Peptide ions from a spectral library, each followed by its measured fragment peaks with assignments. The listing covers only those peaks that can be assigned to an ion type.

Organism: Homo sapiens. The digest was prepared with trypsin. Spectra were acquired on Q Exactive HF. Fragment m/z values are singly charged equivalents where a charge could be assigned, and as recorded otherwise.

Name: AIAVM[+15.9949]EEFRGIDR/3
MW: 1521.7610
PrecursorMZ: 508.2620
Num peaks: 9
157.133 100 a2
175.119 61 y1
185.128 95 b2
256.165 16 b3
502.273 41 b5
613.299 10 b6-H2O
631.314 94 b6
742.346 10 b7-H2O
760.357 86 b7
How sure: 95%

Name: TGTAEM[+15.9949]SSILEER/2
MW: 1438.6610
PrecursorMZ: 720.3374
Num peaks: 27
145.096 12 int. TA-CO
155.082 10 int. TA-H2O
158.092 14 y1-NH3
159.077 38 b2
173.092 22 int. TA
175.119 44 y1
201.086 11 int. AE
201.122 7 int. SI
242.113 46 b3-H2O
260.124 34 b3
284.126 11 int. TAE-H2O
287.135 12 y2-NH3
302.132 10 int. TAE
304.162 54 y2
313.150 32 b4-H2O
331.159 11 b4
433.205 37 y3
442.191 12 b5-H2O
546.285 66 y4
746.402 68 y6
815.410 11 y7-H2O
833.435 84 y7
916.471 100 y8-CH4SO
980.465 61 y8
1045.510 88 y9-CH4SO
1109.497 30 y9
1180.545 17 y10
How sure: 99%

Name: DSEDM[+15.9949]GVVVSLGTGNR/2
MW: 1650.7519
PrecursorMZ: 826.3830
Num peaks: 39
175.071 3 a2
175.119 8 y1
185.056 2 b2-H2O
203.065 5 b2
245.077 2 int. ED
263.069 7 int. DM[+15.9949]
304.131 6 int. M[+15.9949]GV
314.097 6 b3-H2O
320.089 5 int. DM[+15.9949]G
332.106 3 b3
346.183 4 y3
419.158 7 int. DM[+15.9949]GV
429.123 4 b4-H2O
447.137 7 b4
447.229 5 y4
486.241 2 y5-H2O
487.223 2 y5-NH3
504.252 22 y5
576.157 3 b5-H2O
587.191 5 b6-CH4SO
594.163 2 b5
617.335 11 y6
633.181 5 b6-H2O
651.185 4 b6
687.343 2 y7-NH3
704.368 58 y7
722.265 3 a7
732.240 4 b7-H2O
750.253 5 b7
803.436 56 y8
831.315 2 b8-H2O
849.328 2 b8
884.479 2 y9-H2O
902.503 100 y9
1001.567 11 y10
1041.564 2 y11-NH3
1058.596 42 y11
1141.625 3 y12-CH4SO
1205.618 3 y12
How sure: 99%

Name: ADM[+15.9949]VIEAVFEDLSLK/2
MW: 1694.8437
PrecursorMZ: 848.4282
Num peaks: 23
147.112 17 y1
187.071 7 b2
219.115 20 int. M[+15.9949]V-CO
243.134 7 int. IE
247.111 11 int. M[+15.9949]V
260.196 8 y2
263.069 16 int. DM[+15.9949]
270.109 9 b3-CH4SO
334.107 100 b3
347.228 17 y3
362.137 8 int. DM[+15.9949]V
392.142 9 int. FED
405.179 15 a4
433.174 30 b4
460.310 17 y4
482.258 9 b5-CH4SO
575.342 15 y5
704.380 22 y6
851.443 26 y7
950.505 14 y8
1021.538 20 y9
1150.584 48 y10
1263.675 22 y11
How sure: 99%